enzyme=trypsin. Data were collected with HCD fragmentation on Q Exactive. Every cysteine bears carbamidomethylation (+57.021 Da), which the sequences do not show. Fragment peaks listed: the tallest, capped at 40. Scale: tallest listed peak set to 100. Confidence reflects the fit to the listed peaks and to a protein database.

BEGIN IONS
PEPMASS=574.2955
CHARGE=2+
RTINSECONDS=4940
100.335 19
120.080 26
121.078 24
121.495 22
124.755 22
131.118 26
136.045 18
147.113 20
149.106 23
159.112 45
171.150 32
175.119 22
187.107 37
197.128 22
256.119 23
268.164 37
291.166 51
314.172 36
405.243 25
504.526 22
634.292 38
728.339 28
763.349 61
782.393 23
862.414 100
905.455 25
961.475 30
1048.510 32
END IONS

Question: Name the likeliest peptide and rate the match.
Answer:
1. VSVVEDDISGK | confident, 99%

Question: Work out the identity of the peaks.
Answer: 147.113 y1; 159.112 a2; 187.107 b2; 268.164 b3-H2O; 291.166 y3; 634.292 y6; 763.349 y7; 862.414 y8; 961.475 y9; 1048.510 y10